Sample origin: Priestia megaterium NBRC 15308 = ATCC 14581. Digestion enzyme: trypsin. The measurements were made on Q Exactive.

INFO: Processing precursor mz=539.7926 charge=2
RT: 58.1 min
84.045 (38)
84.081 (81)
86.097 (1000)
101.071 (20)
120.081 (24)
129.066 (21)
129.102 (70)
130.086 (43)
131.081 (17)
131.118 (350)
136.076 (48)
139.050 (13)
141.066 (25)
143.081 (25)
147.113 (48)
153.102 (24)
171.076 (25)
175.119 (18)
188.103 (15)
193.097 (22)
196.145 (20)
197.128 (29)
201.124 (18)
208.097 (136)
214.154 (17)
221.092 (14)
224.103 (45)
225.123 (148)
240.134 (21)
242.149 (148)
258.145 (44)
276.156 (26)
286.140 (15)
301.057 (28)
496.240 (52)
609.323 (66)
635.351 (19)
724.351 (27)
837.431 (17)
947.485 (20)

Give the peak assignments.
147.113 = y(1) +K, 276.156 = y(2) +E, 496.240 = y(4) +GY, 609.323 = y(5) +L, 724.351 = y(6) +D, 837.431 = y(7) +L, 242.149 = b(2) +LQ, 129.102 = y(1)-H2O, 130.086 = y(1)-NH3, 258.145 = y(2)-H2O, 947.485 = y(8)-H2O, 225.123 = b(2)-NH3, 214.154 = a(2), 193.097 = int(GY-CO), 221.092 = int(GY), 286.140 = int(DLG), 84.045 = immonium E-H2O, 84.081 = immonium K-NH3, 86.097 = immonium L/I, 101.071 = immonium Q, 136.076 = immonium Y

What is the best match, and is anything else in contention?
LQLDLGYEK (0.99)

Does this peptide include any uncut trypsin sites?
Missed cleavages: none.

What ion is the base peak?
You are looking at immonium L/I at m/z 86.097, which corresponds to the immonium ion of leucine or isoleucine.

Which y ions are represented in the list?
y1, y2, y4, y5, y6 and y7.

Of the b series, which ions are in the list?
b2.